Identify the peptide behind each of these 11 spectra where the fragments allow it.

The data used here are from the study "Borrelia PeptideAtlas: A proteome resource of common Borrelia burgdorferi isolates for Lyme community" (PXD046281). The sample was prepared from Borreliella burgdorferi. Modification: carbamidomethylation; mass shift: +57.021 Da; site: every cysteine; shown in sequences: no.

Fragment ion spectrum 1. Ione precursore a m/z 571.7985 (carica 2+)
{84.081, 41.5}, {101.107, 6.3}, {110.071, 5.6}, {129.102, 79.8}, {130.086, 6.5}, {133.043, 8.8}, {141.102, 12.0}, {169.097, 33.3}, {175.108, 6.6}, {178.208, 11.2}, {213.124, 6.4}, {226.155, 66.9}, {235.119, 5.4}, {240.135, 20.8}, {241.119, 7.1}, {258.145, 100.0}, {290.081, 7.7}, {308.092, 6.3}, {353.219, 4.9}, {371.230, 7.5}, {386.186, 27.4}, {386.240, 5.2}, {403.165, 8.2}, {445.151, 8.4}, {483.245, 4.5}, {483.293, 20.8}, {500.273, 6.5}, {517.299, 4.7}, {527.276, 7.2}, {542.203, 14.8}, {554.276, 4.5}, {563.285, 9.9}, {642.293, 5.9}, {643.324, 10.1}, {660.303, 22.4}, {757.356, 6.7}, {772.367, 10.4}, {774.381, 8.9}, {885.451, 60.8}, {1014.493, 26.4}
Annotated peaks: -
Leading candidate: no reliable match

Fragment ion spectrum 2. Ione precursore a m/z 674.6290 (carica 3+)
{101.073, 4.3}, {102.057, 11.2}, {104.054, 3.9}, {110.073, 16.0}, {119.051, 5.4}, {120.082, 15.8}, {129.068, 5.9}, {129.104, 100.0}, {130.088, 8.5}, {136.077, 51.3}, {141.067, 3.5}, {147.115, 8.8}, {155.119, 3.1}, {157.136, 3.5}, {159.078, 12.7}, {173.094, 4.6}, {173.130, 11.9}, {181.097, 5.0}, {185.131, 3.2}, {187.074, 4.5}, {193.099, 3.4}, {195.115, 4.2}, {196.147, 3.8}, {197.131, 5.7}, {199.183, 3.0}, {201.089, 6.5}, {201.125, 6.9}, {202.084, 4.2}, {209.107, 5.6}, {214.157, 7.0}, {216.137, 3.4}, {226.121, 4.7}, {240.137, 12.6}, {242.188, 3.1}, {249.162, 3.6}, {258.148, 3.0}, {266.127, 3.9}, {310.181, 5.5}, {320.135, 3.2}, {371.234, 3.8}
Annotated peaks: -
Leading candidate: no confident match

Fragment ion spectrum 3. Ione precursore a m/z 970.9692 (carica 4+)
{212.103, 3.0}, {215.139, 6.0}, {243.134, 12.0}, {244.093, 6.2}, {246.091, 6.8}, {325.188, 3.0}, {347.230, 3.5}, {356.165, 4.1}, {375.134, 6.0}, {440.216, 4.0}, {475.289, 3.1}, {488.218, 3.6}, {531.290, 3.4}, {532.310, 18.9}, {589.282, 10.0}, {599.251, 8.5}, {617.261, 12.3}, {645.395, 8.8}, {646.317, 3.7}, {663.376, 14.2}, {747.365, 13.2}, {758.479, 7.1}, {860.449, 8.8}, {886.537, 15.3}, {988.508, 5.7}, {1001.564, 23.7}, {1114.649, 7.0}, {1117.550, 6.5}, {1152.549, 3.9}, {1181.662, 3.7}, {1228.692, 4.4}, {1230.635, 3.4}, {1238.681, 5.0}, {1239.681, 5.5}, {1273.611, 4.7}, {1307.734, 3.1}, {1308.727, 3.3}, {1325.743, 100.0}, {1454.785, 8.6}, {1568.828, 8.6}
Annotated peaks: -
Leading candidate: not identified

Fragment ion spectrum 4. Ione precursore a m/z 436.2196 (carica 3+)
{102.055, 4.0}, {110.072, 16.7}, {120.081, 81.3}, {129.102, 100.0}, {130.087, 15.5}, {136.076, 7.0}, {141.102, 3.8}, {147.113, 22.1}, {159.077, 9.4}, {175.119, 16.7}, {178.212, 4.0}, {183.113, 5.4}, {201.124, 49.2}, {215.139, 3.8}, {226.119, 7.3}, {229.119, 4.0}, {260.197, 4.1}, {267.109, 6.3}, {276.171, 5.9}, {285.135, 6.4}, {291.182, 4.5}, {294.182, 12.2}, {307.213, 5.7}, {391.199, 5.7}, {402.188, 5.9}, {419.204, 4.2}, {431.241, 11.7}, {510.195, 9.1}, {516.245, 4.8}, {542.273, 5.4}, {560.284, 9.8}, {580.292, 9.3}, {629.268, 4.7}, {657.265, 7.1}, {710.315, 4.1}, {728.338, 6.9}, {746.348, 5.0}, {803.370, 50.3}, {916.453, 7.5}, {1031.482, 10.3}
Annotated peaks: -
Leading candidate: no reliable match

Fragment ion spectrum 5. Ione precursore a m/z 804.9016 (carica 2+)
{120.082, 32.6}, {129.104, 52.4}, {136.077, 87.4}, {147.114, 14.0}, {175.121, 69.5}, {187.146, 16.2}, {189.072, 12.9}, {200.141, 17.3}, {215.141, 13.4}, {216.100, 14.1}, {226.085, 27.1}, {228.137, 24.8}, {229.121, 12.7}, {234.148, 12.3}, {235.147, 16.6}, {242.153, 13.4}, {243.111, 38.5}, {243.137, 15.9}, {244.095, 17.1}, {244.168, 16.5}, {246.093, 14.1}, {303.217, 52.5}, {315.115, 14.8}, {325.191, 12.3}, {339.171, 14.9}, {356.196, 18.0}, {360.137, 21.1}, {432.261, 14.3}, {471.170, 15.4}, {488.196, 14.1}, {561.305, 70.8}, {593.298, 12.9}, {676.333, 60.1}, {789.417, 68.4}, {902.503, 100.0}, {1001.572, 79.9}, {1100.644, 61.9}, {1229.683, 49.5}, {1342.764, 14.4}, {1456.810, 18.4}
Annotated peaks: -
Leading candidate: unidentified

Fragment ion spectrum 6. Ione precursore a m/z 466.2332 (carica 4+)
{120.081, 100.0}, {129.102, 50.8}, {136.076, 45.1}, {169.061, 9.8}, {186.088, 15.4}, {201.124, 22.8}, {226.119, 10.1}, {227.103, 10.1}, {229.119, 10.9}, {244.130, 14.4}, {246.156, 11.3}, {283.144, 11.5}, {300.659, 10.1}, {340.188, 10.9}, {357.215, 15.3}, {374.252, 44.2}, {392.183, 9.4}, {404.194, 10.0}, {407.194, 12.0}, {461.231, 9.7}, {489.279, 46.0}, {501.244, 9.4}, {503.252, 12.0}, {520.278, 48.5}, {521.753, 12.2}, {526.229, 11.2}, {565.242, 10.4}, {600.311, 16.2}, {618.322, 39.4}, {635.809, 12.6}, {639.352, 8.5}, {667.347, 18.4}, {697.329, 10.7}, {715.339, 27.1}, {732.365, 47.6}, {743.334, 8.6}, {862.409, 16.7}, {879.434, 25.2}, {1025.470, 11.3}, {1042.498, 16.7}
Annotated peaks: -
Leading candidate: no reliable match

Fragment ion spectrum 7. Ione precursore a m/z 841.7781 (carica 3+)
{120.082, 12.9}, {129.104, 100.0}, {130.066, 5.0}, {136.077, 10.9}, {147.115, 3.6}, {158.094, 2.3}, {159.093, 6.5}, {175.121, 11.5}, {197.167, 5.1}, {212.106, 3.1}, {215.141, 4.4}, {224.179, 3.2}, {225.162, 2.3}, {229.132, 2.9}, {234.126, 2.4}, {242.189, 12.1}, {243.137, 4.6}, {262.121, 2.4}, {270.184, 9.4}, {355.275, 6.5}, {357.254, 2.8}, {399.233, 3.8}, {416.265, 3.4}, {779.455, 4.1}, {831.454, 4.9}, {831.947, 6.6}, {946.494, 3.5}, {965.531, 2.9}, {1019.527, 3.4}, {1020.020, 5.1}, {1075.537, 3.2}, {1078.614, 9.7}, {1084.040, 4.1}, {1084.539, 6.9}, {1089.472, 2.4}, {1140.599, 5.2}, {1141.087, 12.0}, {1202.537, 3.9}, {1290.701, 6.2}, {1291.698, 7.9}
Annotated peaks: -
Leading candidate: no confident match

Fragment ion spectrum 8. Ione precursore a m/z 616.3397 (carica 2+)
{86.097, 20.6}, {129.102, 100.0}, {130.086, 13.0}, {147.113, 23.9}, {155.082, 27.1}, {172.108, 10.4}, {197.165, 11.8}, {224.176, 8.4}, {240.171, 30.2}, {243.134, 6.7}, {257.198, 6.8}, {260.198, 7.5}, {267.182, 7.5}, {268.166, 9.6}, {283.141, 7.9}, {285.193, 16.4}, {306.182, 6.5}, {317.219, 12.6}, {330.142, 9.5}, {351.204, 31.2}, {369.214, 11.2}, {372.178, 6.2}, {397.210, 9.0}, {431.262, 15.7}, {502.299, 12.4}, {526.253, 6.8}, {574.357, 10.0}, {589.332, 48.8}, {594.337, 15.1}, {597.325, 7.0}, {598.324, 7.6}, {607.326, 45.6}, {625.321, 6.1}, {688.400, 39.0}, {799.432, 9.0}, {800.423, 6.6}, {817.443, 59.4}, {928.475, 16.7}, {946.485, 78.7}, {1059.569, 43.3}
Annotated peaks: -
Leading candidate: no reliable match

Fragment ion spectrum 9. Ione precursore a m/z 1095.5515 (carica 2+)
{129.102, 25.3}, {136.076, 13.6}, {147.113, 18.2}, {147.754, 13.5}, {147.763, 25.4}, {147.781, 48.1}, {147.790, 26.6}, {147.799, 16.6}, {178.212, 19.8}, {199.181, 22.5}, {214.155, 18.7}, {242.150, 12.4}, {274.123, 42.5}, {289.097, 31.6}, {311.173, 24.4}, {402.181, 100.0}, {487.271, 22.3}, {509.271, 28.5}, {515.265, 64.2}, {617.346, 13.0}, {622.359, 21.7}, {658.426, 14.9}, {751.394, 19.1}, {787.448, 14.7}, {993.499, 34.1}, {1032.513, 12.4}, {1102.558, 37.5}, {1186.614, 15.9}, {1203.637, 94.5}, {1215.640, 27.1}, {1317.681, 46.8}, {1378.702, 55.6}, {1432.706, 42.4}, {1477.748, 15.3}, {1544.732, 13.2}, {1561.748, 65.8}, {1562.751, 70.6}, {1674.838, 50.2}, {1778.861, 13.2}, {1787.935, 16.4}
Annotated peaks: y1 147.113 | y4 509.271 | y5 622.359 | y6 751.394 | y8 993.499 | y10 1203.637 | y11 1317.681 | y12 1432.706 | y13 1561.748 | y14 1674.838 | b2 274.123 | b3 402.181 | b4 515.265 | y1-H2O 129.102 | y10-NH3 1186.614 | y13-NH3 1544.732 | a4 487.271 | internal QL-CO 214.155 | internal QL 242.150 | internal CQ 289.097 | y13 13C 1562.751
Leading candidate: LCQLIEDNPINQEINTFK as its M+1 isotope 0.99
Calculated monoisotopic mass: 2188.0834 Da; Share of listed intensity explained: 66%; Bonds covered: 12 of 17

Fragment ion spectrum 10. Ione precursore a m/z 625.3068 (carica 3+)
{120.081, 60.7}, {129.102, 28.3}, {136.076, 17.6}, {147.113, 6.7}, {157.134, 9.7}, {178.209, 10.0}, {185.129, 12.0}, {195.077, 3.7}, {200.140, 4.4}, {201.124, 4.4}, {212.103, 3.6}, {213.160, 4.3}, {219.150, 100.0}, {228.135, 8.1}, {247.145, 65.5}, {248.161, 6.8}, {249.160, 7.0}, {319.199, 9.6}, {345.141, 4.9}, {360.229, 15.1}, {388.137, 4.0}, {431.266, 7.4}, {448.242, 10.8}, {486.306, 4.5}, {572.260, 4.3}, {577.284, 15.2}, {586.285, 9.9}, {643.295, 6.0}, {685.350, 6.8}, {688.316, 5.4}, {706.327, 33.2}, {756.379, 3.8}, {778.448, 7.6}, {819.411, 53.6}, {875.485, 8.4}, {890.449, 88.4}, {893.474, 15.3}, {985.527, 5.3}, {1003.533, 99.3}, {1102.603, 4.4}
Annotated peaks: y1 147.113 | y2 248.161 | y3 319.199 | y4 448.242 | y5 577.284 | y6 706.327 | y7 819.411 | y8 890.449 | y1-H2O 129.102 | y6-H2O 688.316 | internal EEE 388.137 | immonium F 120.081
Leading candidate: KVAENFLT(+79.97)AIEEEATK as its M+1 isotope 0.90
Calculated monoisotopic mass: 1871.8918 Da; Share of listed intensity explained: 42%; Bonds covered: 8 of 15

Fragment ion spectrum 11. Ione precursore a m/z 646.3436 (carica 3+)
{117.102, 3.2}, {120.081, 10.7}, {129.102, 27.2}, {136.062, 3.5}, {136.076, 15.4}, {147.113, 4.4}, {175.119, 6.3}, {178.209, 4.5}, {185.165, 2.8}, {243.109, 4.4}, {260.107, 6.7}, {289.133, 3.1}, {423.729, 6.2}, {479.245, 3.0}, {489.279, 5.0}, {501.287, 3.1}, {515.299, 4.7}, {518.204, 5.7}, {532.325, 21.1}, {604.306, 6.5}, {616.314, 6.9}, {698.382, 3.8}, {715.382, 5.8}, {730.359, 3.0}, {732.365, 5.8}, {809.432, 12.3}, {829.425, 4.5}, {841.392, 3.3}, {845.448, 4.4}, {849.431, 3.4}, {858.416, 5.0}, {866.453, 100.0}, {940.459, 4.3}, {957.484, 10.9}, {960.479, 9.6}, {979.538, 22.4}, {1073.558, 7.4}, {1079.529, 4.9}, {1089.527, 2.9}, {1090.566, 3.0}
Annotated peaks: y1 175.119 | y4 532.325 | y6 809.432 | y7 866.453 | y8 979.538 | b2 260.107 | b4 501.287 | b5 616.314 | b6 715.382 | b7 829.425 | b8 957.484 | b8^2 479.245 | y4-NH3 515.299 | y7-NH3 849.431 | y9-NH3 1090.566 | b8-NH3 940.459 | internal NQ 243.109 | internal CK 289.133 | immonium F 120.081 | immonium Y 136.076
Leading candidate: VCKIDVNQIGYNPLFR as its M+1 isotope 0.99
Calculated monoisotopic mass: 1935.0037 Da; Share of listed intensity explained: 68%; Bonds covered: 10 of 15